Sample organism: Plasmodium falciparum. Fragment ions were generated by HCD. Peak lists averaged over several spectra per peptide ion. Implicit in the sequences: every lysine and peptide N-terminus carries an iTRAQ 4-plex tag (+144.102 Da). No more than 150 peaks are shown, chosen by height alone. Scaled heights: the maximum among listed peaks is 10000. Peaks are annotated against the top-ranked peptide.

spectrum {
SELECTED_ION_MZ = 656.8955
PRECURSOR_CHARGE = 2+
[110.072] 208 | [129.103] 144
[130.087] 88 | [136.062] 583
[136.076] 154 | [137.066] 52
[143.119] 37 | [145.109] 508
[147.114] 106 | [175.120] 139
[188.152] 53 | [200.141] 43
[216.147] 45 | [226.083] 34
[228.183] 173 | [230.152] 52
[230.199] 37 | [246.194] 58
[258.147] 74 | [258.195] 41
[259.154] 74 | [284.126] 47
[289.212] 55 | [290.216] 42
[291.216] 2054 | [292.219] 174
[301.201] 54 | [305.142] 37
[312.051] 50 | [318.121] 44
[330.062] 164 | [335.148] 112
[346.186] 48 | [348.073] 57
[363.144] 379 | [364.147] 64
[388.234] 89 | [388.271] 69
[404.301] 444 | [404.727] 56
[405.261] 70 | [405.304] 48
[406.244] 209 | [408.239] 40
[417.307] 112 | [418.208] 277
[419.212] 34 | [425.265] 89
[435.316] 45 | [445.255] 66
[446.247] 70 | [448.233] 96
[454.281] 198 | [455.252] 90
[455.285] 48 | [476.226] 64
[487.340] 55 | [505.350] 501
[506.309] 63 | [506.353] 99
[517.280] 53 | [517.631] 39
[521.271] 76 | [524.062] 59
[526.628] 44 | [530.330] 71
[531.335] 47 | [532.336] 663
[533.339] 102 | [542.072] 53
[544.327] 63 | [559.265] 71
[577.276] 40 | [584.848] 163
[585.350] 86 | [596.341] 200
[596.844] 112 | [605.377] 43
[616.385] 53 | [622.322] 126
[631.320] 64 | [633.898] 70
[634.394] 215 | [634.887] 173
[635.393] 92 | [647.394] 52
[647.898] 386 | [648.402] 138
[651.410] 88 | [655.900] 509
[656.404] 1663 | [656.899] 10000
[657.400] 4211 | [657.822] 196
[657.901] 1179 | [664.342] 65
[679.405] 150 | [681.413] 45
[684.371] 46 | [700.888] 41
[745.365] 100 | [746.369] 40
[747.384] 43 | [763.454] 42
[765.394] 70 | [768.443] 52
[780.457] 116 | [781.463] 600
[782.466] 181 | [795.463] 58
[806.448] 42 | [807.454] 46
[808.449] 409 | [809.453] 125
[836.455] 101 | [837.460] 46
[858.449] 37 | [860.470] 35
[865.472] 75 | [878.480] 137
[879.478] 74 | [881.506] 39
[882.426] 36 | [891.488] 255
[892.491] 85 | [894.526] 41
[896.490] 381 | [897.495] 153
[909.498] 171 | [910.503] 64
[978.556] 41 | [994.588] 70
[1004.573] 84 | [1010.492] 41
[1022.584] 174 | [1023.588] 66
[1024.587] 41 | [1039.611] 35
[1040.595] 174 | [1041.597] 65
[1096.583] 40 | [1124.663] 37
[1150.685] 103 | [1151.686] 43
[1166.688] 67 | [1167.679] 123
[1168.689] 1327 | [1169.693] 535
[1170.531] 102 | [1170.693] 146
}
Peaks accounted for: 291.216: y1 +K; 404.301: y2 +L; 505.350: y3 +T; 634.394: y4 +E; 781.463: y5 +F; 896.490: y6 +D; 417.307: b1 +K; 532.336: b2 +D; 679.405: b3 +F; 808.449: b4 +E; 404.727: b4^2; 909.498: b5 +T; 455.252: b5^2; 1022.584: b6 +L; 487.340: y3-H2O; 616.385: y4-H2O; 763.454: y5-H2O; 878.480: y6-H2O; 891.488: b5-H2O; 446.247: b5-H2O^2; 1004.573: b6-H2O; 651.410: a3; 780.457: a4; 881.506: a5; 994.588: a6; 647.898: prec-H2O^2; 656.899: prec^2; 145.109: tag ion; 292.219: y1 13C; 405.304: y2 13C; 506.353: y3 13C; 533.339: b2 13C; 635.393: y4 13C; 648.402: prec-H2O^2 13C; 657.400: prec^2 13C; 657.901: prec^2 13C2; 782.466: y5 13C; 809.453: b4 13C; 879.478: y6-H2O 13C; 892.491: b5-H2O 13C; 897.495: y6 13C; 910.503: b5 13C; 1023.588: b6 13C; 1024.587: b6 13C2
Putative peptide: KDFETLK - 99%
Mods: only the fixed ones
Calculated monoisotopic mass: 1311.7764 Da
Explained intensity: 66%